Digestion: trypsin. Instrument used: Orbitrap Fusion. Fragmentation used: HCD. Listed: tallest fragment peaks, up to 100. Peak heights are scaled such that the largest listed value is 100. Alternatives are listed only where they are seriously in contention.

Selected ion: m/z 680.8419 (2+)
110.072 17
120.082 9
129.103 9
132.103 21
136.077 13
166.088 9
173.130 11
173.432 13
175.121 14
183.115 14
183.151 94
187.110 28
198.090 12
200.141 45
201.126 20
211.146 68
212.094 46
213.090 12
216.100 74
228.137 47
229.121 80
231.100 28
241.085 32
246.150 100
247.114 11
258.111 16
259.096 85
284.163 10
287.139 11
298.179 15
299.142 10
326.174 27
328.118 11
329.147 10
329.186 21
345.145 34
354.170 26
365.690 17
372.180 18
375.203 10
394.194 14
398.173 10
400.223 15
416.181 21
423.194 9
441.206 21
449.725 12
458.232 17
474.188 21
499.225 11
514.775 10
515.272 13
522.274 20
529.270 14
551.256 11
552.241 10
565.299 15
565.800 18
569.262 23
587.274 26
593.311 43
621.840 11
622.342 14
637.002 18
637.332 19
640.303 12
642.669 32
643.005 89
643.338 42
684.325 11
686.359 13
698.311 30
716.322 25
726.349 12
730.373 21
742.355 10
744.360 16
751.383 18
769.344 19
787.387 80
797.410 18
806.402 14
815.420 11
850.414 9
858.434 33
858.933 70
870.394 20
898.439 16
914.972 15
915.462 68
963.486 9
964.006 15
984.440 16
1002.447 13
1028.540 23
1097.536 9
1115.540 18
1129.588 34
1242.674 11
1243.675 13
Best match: EEISQEATNINI, probability 0.99
Calculated mass: 1359.6518 Da
Mass error: +12.8 ppm
Explained intensity: 32%
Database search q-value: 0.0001
Residues whose order the peaks leave open: S4-Q5, A7-N9
Explained peaks:
- 132.103: y1+
- 228.137: y2-H2O+
- 229.121: y2-NH3+
- 231.100: a2+
- 241.085: b2-H2O+
- 246.150: y2+
- 259.096: b2+
- 287.139: int. ATN
- 329.147: int. QEA
- 329.186: int. ISQ
- 345.145: int. SQE
- 354.170: b3-H2O+
- 372.180: b3+
- 400.223: int. ATNI
- 416.181: int. SQEA
- 441.206: b4-H2O+
- 458.232: int. EISQ
- 569.262: b5-H2O+
- 587.274: b5+
- 698.311: b6-H2O+
- 716.322: b6+
- 769.344: b7-H2O+
- 870.394: b8-H2O+
- 984.440: b9-H2O+
- 1002.447: b9+
- 1097.536: b10-H2O+
- 1115.540: b10+